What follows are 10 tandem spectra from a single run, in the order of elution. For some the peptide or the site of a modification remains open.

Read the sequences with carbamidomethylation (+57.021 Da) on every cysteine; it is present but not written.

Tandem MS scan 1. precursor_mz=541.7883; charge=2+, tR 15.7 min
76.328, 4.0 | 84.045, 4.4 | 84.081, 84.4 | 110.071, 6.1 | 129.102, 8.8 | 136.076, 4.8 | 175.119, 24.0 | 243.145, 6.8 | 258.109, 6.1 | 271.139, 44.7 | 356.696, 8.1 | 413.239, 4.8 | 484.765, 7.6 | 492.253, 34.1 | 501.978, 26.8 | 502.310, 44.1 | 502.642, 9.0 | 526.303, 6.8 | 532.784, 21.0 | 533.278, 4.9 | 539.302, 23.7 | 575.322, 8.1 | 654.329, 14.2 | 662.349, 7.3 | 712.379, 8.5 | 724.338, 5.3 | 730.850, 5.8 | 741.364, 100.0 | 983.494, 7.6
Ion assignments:
  175.12 y1
  539.30 y5
  654.33 y6
  741.36 y7
  983.49 y8
  492.25 y8²⁺
  724.34 y7-NH3
  532.78 parent-H2O²⁺
  533.28 parent-NH3²⁺
  110.07 immonium H
Candidate: VK[+114.0429]SDGGHIR
Match confidence: 95%
Lower-ranked matches: -

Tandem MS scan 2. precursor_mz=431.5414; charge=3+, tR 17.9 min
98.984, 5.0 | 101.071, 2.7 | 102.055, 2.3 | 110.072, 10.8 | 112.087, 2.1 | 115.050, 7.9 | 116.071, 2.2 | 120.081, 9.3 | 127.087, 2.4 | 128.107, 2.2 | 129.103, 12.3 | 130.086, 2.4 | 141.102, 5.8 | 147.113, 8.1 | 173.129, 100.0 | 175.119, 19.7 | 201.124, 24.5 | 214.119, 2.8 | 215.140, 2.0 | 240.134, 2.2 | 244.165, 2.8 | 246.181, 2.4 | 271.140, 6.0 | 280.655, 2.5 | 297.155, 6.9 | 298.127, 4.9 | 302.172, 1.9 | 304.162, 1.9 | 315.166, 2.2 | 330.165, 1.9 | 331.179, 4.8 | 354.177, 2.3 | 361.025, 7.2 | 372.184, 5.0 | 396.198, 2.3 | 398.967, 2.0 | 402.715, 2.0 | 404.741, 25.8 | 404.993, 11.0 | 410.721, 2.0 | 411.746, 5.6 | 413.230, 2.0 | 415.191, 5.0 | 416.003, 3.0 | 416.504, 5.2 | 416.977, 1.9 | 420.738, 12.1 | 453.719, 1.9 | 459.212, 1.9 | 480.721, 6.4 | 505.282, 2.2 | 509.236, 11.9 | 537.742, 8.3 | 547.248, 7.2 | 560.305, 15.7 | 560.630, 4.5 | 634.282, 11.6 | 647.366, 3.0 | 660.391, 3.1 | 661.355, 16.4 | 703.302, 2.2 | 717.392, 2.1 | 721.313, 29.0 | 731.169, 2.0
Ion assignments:
  175.12 y1
  304.16 y2
  547.25 y4
  634.28 y5
  721.31 y6
  201.12 b2
  330.17 b3
  415.19 y3-NH3
  703.30 y6-H2O
  537.74 y8-H2O²⁺
  173.13 a2
  302.17 a3
  101.07 immonium Q
  102.06 immonium E
  112.09 immonium R-NH3
Candidate: SLEK[+114.0429]SSDQER
Match confidence: 95%
Lower-ranked matches: -

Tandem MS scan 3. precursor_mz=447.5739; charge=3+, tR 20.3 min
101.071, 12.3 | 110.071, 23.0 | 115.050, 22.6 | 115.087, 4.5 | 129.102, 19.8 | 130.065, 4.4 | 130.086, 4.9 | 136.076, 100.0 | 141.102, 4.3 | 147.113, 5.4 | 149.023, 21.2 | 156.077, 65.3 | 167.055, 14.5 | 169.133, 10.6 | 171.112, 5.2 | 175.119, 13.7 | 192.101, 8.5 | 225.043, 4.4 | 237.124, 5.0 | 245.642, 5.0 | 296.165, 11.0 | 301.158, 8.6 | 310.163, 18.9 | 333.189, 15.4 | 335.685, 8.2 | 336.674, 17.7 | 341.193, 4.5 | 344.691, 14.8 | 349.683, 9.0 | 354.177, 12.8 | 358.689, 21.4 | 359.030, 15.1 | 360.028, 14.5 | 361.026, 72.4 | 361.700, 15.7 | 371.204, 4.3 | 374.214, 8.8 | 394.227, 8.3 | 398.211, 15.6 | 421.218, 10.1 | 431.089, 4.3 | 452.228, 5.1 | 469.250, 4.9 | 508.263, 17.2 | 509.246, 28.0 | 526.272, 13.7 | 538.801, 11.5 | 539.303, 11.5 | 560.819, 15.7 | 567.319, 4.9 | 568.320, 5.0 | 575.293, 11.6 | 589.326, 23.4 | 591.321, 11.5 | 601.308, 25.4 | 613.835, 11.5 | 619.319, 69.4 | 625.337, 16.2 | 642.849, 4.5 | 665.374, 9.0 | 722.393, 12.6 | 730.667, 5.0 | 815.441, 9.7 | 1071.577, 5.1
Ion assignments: -
Candidate: unassigned

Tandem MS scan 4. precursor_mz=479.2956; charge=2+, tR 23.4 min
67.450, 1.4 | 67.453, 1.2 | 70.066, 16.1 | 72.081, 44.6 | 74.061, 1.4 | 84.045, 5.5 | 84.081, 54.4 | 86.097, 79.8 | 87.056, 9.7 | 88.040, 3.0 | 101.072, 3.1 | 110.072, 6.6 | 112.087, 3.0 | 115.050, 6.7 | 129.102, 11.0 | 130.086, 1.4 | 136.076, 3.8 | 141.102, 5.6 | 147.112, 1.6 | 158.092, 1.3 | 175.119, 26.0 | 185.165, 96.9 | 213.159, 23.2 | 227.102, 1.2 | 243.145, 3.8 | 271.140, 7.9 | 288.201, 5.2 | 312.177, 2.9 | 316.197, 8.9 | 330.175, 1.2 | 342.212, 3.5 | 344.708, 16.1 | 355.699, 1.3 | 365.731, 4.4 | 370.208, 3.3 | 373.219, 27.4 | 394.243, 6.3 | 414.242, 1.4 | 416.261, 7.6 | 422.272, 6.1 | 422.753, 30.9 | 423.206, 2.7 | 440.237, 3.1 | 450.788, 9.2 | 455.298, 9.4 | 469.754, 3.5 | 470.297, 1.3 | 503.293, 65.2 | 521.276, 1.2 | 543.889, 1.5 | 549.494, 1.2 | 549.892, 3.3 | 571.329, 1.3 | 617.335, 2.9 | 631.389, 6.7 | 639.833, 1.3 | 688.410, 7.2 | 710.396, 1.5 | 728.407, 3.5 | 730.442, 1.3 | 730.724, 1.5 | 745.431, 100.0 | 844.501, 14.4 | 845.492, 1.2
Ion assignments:
  175.12 y1
  288.20 y2
  416.26 y3
  503.29 y4
  745.43 y5
  373.22 y5²⁺
  844.50 y6
  422.75 y6²⁺
  213.16 b2
  455.30 b3
  158.09 y1-NH3
  243.15 y4-H2O²⁺
  728.41 y5-NH3
  414.24 y6-NH3²⁺
  185.17 a2
  330.18 internal K[+114.0429]S
  342.21 internal VK[+114.0429]
  72.08 immonium V
  84.05 immonium Q-NH3
  86.10 immonium L/I
  101.07 immonium Q
  112.09 immonium R-NH3
Candidate: LVK[+114.0429]SQLR
Match confidence: 95%
Lower-ranked matches: -

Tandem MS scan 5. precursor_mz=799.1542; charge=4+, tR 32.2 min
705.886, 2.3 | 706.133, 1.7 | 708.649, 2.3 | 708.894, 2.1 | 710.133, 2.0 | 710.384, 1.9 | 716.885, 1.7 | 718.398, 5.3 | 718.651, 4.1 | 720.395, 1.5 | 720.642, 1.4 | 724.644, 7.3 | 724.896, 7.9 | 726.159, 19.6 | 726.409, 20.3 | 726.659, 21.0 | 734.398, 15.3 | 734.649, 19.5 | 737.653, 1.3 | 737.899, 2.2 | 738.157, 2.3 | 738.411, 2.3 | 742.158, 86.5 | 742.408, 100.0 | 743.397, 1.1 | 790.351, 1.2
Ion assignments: -
Candidate: no reliable match

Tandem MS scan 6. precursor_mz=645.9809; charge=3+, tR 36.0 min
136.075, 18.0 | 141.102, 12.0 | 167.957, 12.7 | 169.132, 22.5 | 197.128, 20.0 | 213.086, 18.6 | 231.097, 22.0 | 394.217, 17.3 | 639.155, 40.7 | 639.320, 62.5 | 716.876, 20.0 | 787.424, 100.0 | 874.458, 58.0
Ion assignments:
  787.42 y6
  394.22 y6²⁺
  874.46 y7
  716.88 y12²⁺
  231.10 a2
  169.13 internal PV-CO
  197.13 internal PV
Candidate: EETGSPVFSQSPATK[+114.0429]EK
Match confidence: 45%
Lower-ranked matches: EETGSPVFSQSPATKEK[+114.0429], 10%; something else, 45%
The fragments leave the site open.

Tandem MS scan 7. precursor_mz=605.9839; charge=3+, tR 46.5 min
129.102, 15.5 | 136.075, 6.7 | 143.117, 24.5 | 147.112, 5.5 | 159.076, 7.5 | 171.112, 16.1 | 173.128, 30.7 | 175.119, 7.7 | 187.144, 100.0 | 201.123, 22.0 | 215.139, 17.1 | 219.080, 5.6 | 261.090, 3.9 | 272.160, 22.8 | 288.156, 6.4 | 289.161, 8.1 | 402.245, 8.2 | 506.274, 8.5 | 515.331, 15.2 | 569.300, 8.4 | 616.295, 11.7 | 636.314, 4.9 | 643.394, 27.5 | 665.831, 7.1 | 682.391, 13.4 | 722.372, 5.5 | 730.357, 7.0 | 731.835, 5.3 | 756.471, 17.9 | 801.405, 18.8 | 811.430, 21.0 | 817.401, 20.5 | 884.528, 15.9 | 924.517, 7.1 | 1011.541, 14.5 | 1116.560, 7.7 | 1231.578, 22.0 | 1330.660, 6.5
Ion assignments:
  175.12 y1
  289.16 y2
  402.25 y3
  515.33 y4
  643.39 y5
  756.47 y6
  884.53 y7
  171.11 b2
  143.12 a2
Candidate: VADMESGK[+114.0429]QIQLINR
Match confidence: 99%
Lower-ranked matches: -

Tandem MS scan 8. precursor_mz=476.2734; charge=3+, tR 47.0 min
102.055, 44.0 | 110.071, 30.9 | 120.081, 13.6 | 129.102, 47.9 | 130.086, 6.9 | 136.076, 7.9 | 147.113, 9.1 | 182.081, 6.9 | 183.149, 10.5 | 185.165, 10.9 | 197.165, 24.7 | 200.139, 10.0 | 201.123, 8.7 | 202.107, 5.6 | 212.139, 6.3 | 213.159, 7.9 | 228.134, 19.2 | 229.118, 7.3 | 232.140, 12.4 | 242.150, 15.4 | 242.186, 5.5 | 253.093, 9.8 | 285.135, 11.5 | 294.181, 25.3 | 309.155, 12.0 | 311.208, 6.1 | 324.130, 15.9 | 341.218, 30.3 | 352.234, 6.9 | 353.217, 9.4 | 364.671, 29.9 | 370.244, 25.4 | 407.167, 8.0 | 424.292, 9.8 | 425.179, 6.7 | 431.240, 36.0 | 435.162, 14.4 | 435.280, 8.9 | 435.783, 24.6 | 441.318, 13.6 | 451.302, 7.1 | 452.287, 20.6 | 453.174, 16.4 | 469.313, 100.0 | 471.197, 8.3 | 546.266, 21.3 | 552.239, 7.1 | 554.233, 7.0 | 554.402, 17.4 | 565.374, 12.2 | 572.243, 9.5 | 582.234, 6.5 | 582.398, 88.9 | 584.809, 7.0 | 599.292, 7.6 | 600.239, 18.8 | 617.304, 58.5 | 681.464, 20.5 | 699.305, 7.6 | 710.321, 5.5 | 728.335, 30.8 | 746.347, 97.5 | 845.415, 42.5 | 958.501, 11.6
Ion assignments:
  147.11 y1
  958.50 y8
  242.19 b2
  370.24 b3
  469.31 b4
  582.40 b5
  129.10 y1-H2O
  130.09 y1-NH3
  584.81 y10-NH3²⁺
  352.23 b3-H2O
  353.22 b3-NH3
  451.30 b4-H2O
  452.29 b4-NH3
  565.37 b5-NH3
  441.32 a4
  554.40 a5
  341.22 internal QVI
  102.06 immonium E
Candidate: LKQVIPLTEEEK
Match confidence: 60%
Lower-ranked matches: something else, 40%

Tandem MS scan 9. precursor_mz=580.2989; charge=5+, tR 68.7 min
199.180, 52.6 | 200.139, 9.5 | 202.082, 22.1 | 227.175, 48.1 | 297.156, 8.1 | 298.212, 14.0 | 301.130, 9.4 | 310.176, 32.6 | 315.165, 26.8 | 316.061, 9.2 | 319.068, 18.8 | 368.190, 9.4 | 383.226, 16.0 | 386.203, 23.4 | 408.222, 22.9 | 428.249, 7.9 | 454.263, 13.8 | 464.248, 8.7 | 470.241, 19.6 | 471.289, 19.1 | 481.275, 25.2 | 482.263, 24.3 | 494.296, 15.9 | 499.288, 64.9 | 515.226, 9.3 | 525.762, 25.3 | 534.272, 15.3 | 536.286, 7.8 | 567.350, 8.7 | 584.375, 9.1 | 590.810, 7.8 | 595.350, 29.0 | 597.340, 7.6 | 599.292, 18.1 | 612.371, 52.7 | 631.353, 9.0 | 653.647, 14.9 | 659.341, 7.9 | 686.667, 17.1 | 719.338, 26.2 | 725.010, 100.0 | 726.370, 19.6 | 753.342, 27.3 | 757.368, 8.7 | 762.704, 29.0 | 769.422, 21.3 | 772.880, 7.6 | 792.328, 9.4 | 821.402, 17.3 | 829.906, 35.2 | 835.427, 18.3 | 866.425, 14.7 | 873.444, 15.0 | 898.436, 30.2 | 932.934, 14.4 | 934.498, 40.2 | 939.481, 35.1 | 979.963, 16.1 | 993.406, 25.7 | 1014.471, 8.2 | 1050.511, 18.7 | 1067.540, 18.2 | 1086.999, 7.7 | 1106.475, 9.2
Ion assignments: -
Candidate: no confident match

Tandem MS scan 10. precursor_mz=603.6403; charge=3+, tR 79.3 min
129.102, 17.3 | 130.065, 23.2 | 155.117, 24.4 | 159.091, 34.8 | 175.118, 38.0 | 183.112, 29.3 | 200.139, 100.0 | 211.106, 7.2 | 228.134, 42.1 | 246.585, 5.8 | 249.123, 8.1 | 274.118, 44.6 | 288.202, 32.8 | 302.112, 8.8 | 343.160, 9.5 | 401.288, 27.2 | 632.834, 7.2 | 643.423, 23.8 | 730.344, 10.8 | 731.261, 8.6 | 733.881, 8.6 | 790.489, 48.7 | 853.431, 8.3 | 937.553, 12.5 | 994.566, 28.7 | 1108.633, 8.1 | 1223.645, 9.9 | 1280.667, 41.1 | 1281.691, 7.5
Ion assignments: -
Candidate: unassigned

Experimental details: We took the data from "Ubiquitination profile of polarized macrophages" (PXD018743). The specimen is from Mus musculus. Recorded for this sample: material: macrophages; treatment: interleukin-4; extract: K-ε-GG ubiquitin remnant peptide enrichment. The proteins were cleaved with trypsin. MS instrument: Q Exactive | fragmentation: HCD.